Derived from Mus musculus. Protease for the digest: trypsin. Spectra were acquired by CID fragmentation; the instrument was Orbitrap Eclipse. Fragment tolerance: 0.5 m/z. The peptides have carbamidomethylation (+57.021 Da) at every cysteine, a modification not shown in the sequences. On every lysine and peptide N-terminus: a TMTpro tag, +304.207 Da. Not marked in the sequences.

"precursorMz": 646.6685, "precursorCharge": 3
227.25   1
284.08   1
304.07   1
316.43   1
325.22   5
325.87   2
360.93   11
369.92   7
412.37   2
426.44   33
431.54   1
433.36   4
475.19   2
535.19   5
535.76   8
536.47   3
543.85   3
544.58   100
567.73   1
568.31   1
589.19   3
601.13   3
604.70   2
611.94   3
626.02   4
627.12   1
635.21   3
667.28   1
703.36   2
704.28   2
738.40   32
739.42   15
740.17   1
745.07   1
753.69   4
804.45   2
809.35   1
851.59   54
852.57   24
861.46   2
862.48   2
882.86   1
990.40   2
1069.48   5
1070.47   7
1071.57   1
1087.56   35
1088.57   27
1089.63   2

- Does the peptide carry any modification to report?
  No, there is none to report.

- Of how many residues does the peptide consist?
  15 residues.

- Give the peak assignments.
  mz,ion
360.93,b4-H2O^2
426.44,b5^2
433.36,y3
544.58,y10^2
589.19,y5
601.13,y11^2
738.40,b4
739.42,b4 iso1
753.69,b12^2
851.59,b5
852.57,b5 iso1
1069.48,y10-H2O
1070.47,y10-NH3
1071.57,y10-NH3 iso1
1087.56,y10
1088.57,y10 iso1

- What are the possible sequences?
  NFTAIPEGTNGVEER
Probability correct: 99%
Other candidates: n/a

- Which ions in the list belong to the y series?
  y3, y5, y10 and y11.

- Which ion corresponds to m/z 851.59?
  m/z 851.59 corresponds to b5, i.e. the first 5 residues (NFTAI), charge 1+.